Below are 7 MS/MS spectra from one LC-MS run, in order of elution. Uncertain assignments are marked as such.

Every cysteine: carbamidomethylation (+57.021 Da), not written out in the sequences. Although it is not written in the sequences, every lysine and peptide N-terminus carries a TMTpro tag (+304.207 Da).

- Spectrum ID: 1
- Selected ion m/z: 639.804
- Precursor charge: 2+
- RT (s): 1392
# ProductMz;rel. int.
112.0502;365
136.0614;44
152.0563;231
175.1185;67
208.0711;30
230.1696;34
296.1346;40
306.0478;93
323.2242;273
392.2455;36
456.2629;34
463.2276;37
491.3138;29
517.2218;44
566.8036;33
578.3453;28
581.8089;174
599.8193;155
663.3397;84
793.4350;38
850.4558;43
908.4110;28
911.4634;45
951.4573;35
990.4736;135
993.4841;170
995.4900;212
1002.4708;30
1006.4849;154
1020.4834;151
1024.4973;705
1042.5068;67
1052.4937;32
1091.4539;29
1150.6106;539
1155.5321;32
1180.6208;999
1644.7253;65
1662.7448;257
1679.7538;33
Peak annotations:
- y_1, 175.1185
- b_1, 392.2455
- b_2, 491.3138
- b_3, 578.3453
- b_5, 793.4350
- b_6, 850.4558
Peptide: SVSSQGSS[+79.9663]R [toss-up] or SVSSQGS[+79.9663]SR [toss-up]
Positional isomers that this scan does not fully resolve.
Species: Mus musculus

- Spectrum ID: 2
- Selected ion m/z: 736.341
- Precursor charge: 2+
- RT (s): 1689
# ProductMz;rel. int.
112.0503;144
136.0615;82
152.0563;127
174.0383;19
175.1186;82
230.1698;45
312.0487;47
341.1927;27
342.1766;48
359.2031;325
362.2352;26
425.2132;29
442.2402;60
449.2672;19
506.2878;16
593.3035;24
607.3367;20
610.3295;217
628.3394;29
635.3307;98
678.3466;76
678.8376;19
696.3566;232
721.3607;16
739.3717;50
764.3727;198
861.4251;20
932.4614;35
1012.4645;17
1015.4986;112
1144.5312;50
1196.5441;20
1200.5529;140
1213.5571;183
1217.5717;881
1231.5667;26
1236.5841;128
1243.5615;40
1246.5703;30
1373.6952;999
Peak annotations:
- y_1, 175.1186
- y_3-H2O, 341.1927
- y_3-NH3, 342.1766
- y_3, 359.2031
- b_1, 362.2352
- y_4-H3PO4, 442.2402
- b_2, 449.2672
- b_3, 506.2878
- a_4, 607.3367
- y_6-H3PO4, 610.3295
- b_4, 635.3307
- y_7-H3PO4, 739.3717
- b_5, 764.3727
- b_6, 861.4251
- b_7, 932.4614
- y_10-H3PO4, 1012.4645
- b_8-H3PO4, 1015.4986
Peptide: GSGEEPAT[+79.9663]PSR [near certain]
Share of listed intensity explained: 29%; Species: Mus musculus; Order not shown by the fragments: P9-S10

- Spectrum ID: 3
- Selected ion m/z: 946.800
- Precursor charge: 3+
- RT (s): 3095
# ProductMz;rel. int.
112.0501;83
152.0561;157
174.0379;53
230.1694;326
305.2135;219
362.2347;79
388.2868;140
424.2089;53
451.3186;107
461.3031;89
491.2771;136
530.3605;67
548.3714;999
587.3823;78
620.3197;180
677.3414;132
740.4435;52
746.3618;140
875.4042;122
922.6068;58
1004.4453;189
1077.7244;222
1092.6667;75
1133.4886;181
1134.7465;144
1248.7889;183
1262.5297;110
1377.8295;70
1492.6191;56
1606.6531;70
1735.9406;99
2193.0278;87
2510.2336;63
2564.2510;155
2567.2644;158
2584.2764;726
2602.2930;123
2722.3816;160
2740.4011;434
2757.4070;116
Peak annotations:
- tag ion, 305.2135
- b_1, 362.2347
- y_1, 451.3186
- b_2, 491.2771
- y_2-H2O, 530.3605
- y_2, 548.3714
- int(GPK), 587.3823
- b_3, 620.3197
- b_4, 677.3414
- b_5-H3PO4, 746.3618
- b_6-H3PO4, 875.4042
- b_7-H3PO4, 1004.4453
- y_4, 1077.7244
- b_8-H3PO4, 1133.4886
- y_5, 1134.7465
- y_6, 1248.7889
- b_9-H3PO4, 1262.5297
- y_7, 1377.8295
- b_11-H3PO4, 1492.6191
- b_12-H3PO4, 1606.6531
- b_15-H3PO4, 2193.0278
Peptide: GEEGS[+79.9663]EEEETENGPKPK [near certain]
Share of listed intensity explained: 53%; Species: Mus musculus; Order not shown by the fragments: S5-T10, P14-K15

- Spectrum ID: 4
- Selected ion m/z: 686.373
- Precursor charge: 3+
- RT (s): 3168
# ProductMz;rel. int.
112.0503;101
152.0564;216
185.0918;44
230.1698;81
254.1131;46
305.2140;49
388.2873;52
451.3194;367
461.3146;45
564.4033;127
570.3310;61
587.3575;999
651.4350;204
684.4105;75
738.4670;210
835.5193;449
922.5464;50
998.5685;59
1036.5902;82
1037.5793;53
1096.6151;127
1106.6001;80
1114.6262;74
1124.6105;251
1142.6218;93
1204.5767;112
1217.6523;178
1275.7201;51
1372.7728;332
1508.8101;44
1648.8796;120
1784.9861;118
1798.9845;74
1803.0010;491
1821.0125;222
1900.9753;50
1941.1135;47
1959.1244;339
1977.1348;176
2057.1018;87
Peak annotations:
- int(SP), 185.0918
- tag ion, 305.2140
- y_1, 451.3194
- b_1, 461.3146
- y_2, 564.4033
- b_3-H3PO4, 587.3575
- y_3, 651.4350
- b_4-H3PO4, 684.4105
- y_4, 738.4670
- y_5, 835.5193
- y_6, 922.5464
- y_8, 1036.5902
- b_9-H3PO4, 1037.5793
- b_10-H3PO4, 1124.6105
- b_10-H2O, 1204.5767
- y_11, 1275.7201
- y_12, 1372.7728
- b_14-H3PO4, 1508.8101
- prec, 2057.1018
Peptide: RGS[+79.9663]PPAAGGSPSSLK [near certain]
Share of listed intensity explained: 56%; Species: Mus musculus; Order not shown by the fragments: G2-S3, P5-A7

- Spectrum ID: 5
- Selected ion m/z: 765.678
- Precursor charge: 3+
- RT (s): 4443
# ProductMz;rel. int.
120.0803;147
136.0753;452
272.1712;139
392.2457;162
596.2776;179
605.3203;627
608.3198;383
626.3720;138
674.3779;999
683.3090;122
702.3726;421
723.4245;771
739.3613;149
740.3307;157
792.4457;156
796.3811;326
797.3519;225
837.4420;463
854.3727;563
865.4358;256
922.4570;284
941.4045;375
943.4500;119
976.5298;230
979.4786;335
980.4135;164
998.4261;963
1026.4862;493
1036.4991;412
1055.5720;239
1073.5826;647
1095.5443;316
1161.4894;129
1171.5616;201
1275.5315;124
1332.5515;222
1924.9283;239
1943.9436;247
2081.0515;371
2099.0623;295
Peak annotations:
- imm(F), 120.0803
- y_2, 272.1712
- b_1, 392.2457
- b_3, 608.3198
- y_5, 626.3720
- y_6, 723.4245
- b_4, 739.3613
- y_7-H3PO4, 792.4457
- b_5, 796.3811
- b_6, 943.4500
- y_9-H3PO4, 976.5298
- b_7-H3PO4, 1026.4862
- y_10-H3PO4, 1073.5826
- y_10, 1171.5616
Peptide: STDMGFT[+79.9663]PPSS[+79.9663]PPTRPR [very likely]
Share of listed intensity explained: 31%; Species: Mus musculus; Order not shown by the fragments: T2-D3, P8-S11, P13-R15, P16-R17

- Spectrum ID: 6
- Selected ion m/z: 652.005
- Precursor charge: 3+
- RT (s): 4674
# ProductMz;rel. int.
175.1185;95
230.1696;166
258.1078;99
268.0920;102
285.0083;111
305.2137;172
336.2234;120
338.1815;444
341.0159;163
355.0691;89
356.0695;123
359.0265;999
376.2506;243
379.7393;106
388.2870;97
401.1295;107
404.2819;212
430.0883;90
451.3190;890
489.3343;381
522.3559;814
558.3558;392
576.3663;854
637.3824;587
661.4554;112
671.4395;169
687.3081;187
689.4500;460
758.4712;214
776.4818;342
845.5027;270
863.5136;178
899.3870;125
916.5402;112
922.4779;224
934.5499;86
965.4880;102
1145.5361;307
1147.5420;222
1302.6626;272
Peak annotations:
- tag ion, 305.2137
- b_1, 376.2506
- y_1, 451.3190
- b_2, 489.3343
- y_2, 522.3559
- b_3-H2O, 558.3558
- b_3, 576.3663
- y_3, 637.3824
- a_4, 661.4554
- b_4-H2O, 671.4395
- b_4, 689.4500
- b_5-H2O, 758.4712
- b_5, 776.4818
- b_6-H2O, 845.5027
- b_6, 863.5136
- b_7-H2O, 916.5402
- y_6-H3PO4, 922.4779
- b_7, 934.5499
Peptide: ALSLSSADS[+79.9663]TDAK [very likely] or ALSLSSADST[+79.9663]DAK [long shot]
Positional isomers that this scan does not fully resolve.
Share of listed intensity explained: 60%; Species: Mus musculus; Order not shown by the fragments: D8-T10

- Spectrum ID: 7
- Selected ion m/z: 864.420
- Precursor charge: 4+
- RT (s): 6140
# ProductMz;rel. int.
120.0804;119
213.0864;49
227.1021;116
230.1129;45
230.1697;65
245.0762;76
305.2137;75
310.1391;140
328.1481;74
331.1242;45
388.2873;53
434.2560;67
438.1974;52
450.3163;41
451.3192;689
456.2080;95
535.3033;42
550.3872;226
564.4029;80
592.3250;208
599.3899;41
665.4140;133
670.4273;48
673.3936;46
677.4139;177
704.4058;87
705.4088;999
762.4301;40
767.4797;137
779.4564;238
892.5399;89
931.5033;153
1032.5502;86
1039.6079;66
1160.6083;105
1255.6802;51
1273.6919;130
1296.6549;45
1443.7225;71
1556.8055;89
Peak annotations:
- imm(F), 120.0804
- int(PD), 213.0864
- int(PE), 227.1021
- int(TQ), 230.1129
- tag ion, 305.2137
- int(PET-H2O), 310.1391
- int(PET), 328.1481
- b_1, 434.2560
- y_1, 451.3192
- int(PETQ), 456.2080
- b_2, 535.3033
- y_2, 550.3872
- b_3, 592.3250
- y_3, 665.4140
- a_4, 677.4139
- b_4, 705.4088
- y_4-NH3, 762.4301
- y_4, 779.4564
- y_5, 892.5399
- b_6, 931.5033
- b_7, 1032.5502
- y_6, 1039.6079
- b_8, 1160.6083
- y_8, 1255.6802
- b_9, 1273.6919
Peptide: ETGLPETQLSGT[+79.9663]PDTCQSEFLNDVK [likely] or ETGLPETQLS[+79.9663]GTPDTCQSEFLNDVK [long shot] or ETGLPETQLSGTPDT[+79.9663]CQSEFLNDVK [long shot] or ETGLPETQLSGTPDTCQS[+79.9663]EFLNDVK [long shot]
Positional isomers that this scan does not fully resolve.
Species: Mus musculus

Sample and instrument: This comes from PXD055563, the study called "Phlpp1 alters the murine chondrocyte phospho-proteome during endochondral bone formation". The specimen is from Mus musculus. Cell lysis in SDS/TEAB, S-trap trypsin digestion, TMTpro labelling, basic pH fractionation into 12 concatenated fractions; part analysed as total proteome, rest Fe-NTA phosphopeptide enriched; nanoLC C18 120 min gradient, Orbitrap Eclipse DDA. The sample: material: chondrocytes; extract: phosphopeptide enriched (Fe-NTA); fraction: 01. Protein digestion was performed with trypsin.